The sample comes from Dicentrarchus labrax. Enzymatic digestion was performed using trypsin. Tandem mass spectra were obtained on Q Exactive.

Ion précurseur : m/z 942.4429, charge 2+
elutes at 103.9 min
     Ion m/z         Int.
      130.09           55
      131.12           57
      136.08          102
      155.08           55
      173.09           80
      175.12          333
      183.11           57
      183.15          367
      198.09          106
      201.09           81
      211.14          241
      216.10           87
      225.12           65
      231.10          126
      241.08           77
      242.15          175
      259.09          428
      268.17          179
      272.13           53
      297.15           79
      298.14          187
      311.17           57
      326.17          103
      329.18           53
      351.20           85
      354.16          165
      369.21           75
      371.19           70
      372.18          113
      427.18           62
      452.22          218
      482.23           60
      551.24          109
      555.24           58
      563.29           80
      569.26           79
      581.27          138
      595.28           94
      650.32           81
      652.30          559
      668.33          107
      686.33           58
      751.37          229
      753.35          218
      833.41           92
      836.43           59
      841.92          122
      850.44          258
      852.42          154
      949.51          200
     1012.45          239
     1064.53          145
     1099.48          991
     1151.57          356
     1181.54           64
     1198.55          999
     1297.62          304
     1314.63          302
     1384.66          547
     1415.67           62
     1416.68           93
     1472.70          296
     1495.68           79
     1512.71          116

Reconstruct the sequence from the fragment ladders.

The precursor ion at m/z 942.4429 carries charge 2+, so its neutral mass is 1882.871 Da.

From the C-terminus, the y series, with water plus one proton (19.018) as its origin:
y1 175.12: +156.10 = R
y3 452.22: +277.10 = tentatively N + Y, order unknown
y4 581.27: +129.05 = E
y5 652.30: +71.03 = A
y6 753.35: +101.05 = T
y7 852.42: +99.07 = V
y8 1012.45: +160.03 = C(+57.02)
y9 1099.48: +87.03 = S
y10 1198.55: +99.07 = V
y11 1297.62: +99.07 = V
y12 1384.66: +87.04 = S
y13 1512.71: +128.05 = Q
The whole peptide (MH+) lies 371.17 above the last y ion, matching residues not identified by this step

b ladder, read from the N-terminal end, beginning with a proton (1.007):
b2 259.09: +258.08 = maybe E + E
b3 372.18: +113.09 = L/I
b? 686.33: +314.15 = tentatively Q + W, order unknown

From these steps alone: {258.08}LQSVVSC(cam)VTAE{277.10}R. Each L may be isoleucine.

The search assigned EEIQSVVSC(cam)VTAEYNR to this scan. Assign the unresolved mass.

EE weighs 258.085, for the gap of 258.08.
YN weighs 277.106, for the gap of 277.10.
The peptide's calculated mass is 1882.873 Da.

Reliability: secure
Identified fragments: {"y10": 1198.55, "y9": 1099.48, "y5": 652.30, "y12": 1384.66, "b2": 259.09, "y1": 175.12, "y11": 1297.62, "y8": 1012.45, "y3": 452.22, "y6": 753.35, "int IQ": 242.15, "b3-H2O": 354.16, "y7": 852.42, "y4": 581.27, "a2": 231.10, "y13": 1512.71, "b3": 372.18, "b6-H2O": 668.33, "int QS-H2O": 198.09, "imm(Y)": 136.08, "int QS": 216.10, "int AE": 201.09, "int TA": 173.09, "y13-NH3": 1495.68, "b5-H2O": 569.26, "b2-H2O": 241.08, "int EIQ": 371.19, "b4-H2O": 482.23, "b6": 686.33, "int IQS-H2O": 311.17, "int TA-H2O": 155.08, "y2-NH3": 272.13, "int IQS": 329.18}